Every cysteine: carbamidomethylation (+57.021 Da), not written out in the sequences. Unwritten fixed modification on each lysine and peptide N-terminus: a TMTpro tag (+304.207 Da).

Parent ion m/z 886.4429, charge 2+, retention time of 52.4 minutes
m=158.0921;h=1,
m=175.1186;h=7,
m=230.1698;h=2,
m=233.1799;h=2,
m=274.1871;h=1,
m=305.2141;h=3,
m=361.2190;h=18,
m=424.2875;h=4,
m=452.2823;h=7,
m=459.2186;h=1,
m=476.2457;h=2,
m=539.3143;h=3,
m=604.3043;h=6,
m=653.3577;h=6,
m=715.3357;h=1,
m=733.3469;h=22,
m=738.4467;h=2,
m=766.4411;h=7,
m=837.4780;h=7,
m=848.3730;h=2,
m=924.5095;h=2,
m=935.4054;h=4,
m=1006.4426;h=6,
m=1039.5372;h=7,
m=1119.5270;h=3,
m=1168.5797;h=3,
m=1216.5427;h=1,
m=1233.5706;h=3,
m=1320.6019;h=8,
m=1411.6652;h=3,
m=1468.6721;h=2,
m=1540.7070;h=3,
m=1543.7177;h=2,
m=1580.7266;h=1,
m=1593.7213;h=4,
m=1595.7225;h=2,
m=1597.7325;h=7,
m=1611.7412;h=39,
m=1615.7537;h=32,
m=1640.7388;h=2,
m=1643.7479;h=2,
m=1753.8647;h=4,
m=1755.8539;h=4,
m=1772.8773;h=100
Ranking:
  FSNLASDEQDSVR, 0.99
Modifications: only the fixed ones; Formula: C68[13C]7H119N19[15N]2O28; Theoretical neutral mass: 1770.8709 Da; Backbone bonds with an ion: 12 of 12; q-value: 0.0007; Protein: Protein phosphatase 2 scaffold subunit A alpha (Ppp2r1a, A0ABK0M661); Residues: 209-221; Measured neutral mass: 1770.871 Da; Order not shown by the fragments: none
Marked peaks:
- 175.1186: y1
- 274.1871: y2
- 361.2190: y3
- 476.2457: y4
- 604.3043: y5
- 733.3469: y6
- 848.3730: y7
- 935.4054: y8
- 1006.4426: y9
- 1119.5270: y10
- 1233.5706: y11
- 1320.6019: y12
- 452.2823: b1
- 539.3143: b2
- 653.3577: b3
- 766.4411: b4
- 837.4780: b5
- 924.5095: b6
- 1039.5372: b7
- 1168.5797: b8
- 1411.6652: b10
- 158.0921: y1-NH3
- 459.2186: y4-NH3
- 715.3357: y6-H2O
- 1216.5427: y11-NH3
- 1580.7266: b12-NH3
- 424.2875: a1
- 738.4467: a4
- 305.2141: intact tag

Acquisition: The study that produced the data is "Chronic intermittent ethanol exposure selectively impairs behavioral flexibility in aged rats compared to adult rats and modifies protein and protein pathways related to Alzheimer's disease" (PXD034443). The sample under study is from Rattus norvegicus. Protease for the digest: trypsin. MS instrument: Q Exactive HF.